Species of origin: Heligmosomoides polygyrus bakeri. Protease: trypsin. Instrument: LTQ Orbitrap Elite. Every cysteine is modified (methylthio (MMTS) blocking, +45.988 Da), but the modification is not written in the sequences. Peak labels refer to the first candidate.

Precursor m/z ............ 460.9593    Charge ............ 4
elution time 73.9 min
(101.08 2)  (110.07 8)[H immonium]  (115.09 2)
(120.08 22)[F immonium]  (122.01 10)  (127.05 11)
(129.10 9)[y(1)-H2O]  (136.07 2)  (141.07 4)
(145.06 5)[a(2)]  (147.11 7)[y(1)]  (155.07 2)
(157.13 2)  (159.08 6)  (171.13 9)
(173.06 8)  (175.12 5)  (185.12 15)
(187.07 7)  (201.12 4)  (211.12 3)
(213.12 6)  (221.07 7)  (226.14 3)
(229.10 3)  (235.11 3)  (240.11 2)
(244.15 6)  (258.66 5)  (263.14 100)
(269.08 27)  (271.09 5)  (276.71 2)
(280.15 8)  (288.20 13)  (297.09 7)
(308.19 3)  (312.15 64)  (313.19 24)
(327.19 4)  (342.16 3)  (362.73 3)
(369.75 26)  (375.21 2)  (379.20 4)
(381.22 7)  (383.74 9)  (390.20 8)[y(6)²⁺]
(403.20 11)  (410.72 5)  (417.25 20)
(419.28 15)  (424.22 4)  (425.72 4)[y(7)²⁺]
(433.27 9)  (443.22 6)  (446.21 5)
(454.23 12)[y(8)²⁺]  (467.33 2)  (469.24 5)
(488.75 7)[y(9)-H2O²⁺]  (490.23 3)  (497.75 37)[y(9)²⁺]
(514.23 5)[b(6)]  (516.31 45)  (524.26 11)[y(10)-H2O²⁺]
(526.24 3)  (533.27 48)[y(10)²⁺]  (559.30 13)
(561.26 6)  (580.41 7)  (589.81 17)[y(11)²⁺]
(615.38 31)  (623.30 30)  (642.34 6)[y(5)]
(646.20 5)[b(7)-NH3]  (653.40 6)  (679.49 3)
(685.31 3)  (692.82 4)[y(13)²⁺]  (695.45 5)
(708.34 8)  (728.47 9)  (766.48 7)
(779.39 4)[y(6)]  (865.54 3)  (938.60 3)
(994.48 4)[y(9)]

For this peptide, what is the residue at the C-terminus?
Lysine, symbol K.

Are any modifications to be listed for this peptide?
No, nothing to report.

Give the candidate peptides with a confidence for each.
GDLGNGCLASGAHFNPHK (secure, 99%)

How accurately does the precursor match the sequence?
m/z (calc) = 460.9609; error = -3.5 ppm.

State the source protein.
Superoxide dismutase [Cu-Zn] (HPBE_LOCUS20394, A0A183GDQ7), residues 78 to 95.

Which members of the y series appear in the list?
y1, y5, y6, y7, y8, y9, y10, y11 and y13.